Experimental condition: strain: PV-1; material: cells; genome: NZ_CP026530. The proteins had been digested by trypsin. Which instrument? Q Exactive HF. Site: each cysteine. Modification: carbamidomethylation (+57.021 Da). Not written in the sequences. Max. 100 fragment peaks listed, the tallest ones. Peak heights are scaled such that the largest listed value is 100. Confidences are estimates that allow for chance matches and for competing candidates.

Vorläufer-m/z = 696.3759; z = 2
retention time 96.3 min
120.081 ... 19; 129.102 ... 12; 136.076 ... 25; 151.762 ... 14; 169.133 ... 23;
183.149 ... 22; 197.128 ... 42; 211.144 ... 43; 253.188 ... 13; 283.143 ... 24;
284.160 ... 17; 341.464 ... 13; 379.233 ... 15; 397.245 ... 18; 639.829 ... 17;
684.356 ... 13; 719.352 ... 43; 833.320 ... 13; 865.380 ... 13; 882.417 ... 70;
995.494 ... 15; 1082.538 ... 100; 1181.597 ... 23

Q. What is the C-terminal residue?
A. The residue is lysine (K).

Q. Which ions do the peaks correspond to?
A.
719.352,y7
882.417,y8
995.494,y9
1082.538,y10
1181.597,y11
639.829,y12(2+)
211.144,b2
397.245,b4
129.102,y1-H2O
865.380,y8-NH3
379.233,b4-H2O
183.149,a2
169.133,PV-CO internal
197.128,PV internal
284.160,PVS internal
136.076,Imm-Y

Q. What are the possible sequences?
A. IPVSLYGSGEIEK
Certainty: secure

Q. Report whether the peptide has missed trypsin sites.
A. Missed cleavages: none.

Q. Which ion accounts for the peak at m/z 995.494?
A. m/z 995.494 is identified as y9, representing the last 9 residues (LYGSGEIEK), charge 1+.